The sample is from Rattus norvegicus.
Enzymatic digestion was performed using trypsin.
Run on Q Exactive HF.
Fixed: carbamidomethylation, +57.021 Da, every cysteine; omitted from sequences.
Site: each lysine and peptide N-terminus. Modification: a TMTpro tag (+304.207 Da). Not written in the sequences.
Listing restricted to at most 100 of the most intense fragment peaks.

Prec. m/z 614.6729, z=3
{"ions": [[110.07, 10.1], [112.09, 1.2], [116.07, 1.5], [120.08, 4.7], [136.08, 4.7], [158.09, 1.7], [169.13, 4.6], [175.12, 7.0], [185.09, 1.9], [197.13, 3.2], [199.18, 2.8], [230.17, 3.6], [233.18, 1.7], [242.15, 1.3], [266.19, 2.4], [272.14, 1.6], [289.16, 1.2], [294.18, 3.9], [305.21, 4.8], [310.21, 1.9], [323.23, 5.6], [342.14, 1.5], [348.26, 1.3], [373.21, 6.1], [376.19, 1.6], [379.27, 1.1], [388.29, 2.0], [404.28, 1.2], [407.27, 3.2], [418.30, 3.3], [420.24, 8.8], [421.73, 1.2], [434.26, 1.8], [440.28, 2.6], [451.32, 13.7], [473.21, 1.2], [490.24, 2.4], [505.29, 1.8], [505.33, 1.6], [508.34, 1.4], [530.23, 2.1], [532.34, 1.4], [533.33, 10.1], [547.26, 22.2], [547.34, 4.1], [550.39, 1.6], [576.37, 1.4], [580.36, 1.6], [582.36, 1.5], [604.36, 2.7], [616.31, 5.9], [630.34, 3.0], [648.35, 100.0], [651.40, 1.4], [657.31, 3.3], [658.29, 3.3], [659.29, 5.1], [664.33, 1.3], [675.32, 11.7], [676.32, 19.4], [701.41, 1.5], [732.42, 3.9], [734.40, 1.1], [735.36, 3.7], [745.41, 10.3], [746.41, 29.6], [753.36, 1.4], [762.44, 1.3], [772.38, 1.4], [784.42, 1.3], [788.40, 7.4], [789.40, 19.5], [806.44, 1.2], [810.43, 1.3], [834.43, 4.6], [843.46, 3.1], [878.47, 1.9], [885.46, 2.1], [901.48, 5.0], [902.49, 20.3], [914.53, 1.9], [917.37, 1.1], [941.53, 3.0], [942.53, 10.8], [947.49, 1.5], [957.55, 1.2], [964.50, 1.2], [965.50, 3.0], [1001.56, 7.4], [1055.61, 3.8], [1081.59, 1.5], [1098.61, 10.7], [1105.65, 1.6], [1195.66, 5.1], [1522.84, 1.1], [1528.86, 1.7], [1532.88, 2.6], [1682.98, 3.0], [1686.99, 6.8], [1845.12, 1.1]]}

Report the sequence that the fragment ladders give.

At charge 3+, a precursor m/z of 614.6729 gives a neutral mass of 1840.997 Da.

Reading the y ions from the C-terminus, with water plus a proton (19.018) as the start:
y1 175.12: +156.10 = R
y2 289.16: +114.04 = N
y3 376.19: +87.03 = S
y4 490.24: +114.05 = N
y5 547.26: +57.02 = G
y6 675.32: +128.06 = Q
y7 788.40: +113.08 = L/I
y8 901.48: +113.08 = L/I
Final y -> MH+: 940.52 = an unassigned stretch

b ions, from the N-terminus, starting at a proton (1.007):
b1 420.24: +419.23 = D with the terminal +304.21
b2 533.33: +113.09 = L/I
b3 648.35: +115.02 = D
b4 745.41: +97.06 = P
b6 941.53: +196.12 = maybe P + V; order not shown

So far the sequence reads DLDP[196.12 Da]LLQGNSNR, with masses in place of the unread parts. Leu and Ile weigh the same, so both are written L.

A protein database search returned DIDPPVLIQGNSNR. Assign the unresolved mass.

- PV: calculated 196.121, observed 196.12
Peptide mass: 1840.997 Da (calculated).

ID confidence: 0.99
Assigned peaks: 175.12 y1, 289.16 y2, 376.19 y3, 490.24 y4, 547.26 y5, 675.32 y6, 788.40 y7, 901.48 y8, 420.24 b1, 533.33 b2, 648.35 b3, 745.41 b4, 941.53 b6, 158.09 y1-NH3, 272.14 y2-NH3, 473.21 y4-NH3, 530.23 y5-NH3, 657.31 y6-H2O, 658.29 y6-NH3, 630.34 b3-H2O, 505.33 a2, 294.18 PPV internal, 310.21 PVL internal, 407.27 PPVL internal, 112.09 imm. R-NH3, 305.21 cleaved tag